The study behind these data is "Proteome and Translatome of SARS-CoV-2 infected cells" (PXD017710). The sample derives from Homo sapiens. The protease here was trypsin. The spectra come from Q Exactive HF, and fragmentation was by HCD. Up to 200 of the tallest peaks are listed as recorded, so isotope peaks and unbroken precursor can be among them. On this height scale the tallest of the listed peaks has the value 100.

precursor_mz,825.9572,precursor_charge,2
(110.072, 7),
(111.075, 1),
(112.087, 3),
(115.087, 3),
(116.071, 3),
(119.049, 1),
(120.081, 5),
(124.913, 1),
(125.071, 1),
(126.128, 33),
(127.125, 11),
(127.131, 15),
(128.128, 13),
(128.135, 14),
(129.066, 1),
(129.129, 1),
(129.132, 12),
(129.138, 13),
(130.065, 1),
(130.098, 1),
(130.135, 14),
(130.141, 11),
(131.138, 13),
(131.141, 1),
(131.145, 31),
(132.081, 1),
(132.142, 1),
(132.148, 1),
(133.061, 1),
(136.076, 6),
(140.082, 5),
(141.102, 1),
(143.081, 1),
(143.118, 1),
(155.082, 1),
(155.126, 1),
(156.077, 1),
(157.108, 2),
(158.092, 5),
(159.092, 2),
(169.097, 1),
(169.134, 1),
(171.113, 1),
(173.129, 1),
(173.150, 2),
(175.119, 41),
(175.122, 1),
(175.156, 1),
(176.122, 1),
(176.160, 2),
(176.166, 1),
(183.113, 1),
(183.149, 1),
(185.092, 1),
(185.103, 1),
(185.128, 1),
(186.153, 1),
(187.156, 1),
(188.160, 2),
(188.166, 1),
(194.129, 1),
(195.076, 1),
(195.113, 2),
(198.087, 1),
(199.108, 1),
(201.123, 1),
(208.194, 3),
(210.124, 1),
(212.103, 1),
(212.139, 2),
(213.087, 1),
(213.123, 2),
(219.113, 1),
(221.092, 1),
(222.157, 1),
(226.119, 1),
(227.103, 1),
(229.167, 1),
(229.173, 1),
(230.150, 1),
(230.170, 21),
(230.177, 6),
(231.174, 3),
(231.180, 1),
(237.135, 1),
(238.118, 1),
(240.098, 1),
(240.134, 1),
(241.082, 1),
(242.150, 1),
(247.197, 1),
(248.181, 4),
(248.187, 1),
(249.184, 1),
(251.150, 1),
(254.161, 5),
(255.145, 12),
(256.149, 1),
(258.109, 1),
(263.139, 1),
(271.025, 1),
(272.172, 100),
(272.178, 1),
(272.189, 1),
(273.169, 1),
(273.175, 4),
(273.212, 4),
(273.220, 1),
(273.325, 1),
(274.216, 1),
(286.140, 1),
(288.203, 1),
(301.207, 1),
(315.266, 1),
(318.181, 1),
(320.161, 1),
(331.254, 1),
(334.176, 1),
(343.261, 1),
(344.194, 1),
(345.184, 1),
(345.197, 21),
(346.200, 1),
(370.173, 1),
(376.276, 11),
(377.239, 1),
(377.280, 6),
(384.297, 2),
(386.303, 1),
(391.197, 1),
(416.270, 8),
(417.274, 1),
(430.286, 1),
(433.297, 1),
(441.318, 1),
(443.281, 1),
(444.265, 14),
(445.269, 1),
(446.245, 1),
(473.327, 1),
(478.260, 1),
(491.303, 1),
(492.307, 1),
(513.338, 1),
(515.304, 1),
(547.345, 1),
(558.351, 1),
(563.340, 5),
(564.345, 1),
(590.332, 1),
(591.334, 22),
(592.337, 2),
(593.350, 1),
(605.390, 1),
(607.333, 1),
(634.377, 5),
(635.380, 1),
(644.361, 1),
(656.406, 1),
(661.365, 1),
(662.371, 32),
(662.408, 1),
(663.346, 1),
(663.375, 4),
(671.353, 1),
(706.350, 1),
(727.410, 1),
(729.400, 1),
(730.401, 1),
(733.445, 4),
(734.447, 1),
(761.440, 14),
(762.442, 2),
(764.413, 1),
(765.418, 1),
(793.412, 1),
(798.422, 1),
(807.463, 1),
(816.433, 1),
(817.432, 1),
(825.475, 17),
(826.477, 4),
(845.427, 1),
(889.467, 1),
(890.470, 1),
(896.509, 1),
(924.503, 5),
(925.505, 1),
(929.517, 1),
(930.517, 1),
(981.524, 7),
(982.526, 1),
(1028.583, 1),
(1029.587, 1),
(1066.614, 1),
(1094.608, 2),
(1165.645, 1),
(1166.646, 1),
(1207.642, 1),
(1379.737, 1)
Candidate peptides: {"(tmt)-DVFAVYGIAVDPR": 0.99}
Molecular formula: C74[13C]4H120N17[15N]O21
Error: +1.1 ppm
Share of listed intensity explained: 78%
Cleavages seen: 11 of 12
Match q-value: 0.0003
Protein match: DNA-directed RNA polymerase I subunit RPA1 (POLR1A, O95602)
Observed mass: 1649.900 Da
Stretches of unproven order: V10-D11
Fragment matches: 272.172 is y2, 175.119 is y1, 126.128 is reporter, 662.371 is b4, 131.145 is reporter, 591.334 is b3, 345.197 is b1, 230.170 is cleaved tag, 127.131 is reporter, 128.135 is reporter, 130.135 is reporter, 761.440 is b5, 444.265 is b2, 131.138 is reporter, 128.128 is reporter, 129.138 is reporter, 129.132 is reporter, 255.145 is y2-NH3, 127.125 is reporter, 130.141 is reporter, 416.270 is a2, 981.524 is b7, 136.076 is Y immonium, 254.161 is y2-H2O, 158.092 is y1-NH3, 120.081 is F immonium, 563.340 is a3, 924.503 is b6, 634.377 is a4, 733.445 is a5, 663.375 is b4 13C, 231.174 is cleaved tag 13C, 112.087 is R-NH3 immonium, 762.442 is b5 13C, 592.337 is b3 13C, 157.108 is y1-H2O, 1094.608 is b8, 143.118 is int(AV-CO), 896.509 is a6, 982.526 is b7 13C, 221.092 is int(YG), 171.113 is int(AV), 1165.645 is b9, 445.269 is b2 13C, 132.148 is reporter 13C, 370.173 is y3-NH3, 176.122 is y1 13C, 346.200 is b1 13C, 242.150 is int(GIA), 644.361 is b4-H2O, 185.092 is int(DP-CO), 318.181 is int(VFA), 564.345 is a3 13C, 213.087 is int(DP), 185.128 is int(IA), 890.470 is y8, 635.380 is a4 13C, 219.113 is int(FA), 1066.614 is a8, 1207.642 is y11, 320.161 is int(VYG), 286.140 is int(AVD), 925.505 is b6 13C, 391.197 is int(AVYG), 256.149 is y2-NH3 13C, 1379.737 is b11, 131.141 is reporter, 334.176 is int(AVY), 263.139 is int(VY), 727.410 is y7, 1166.646 is b9 13C, 129.129 is reporter, 734.447 is a5 13C, 417.274 is a2 13C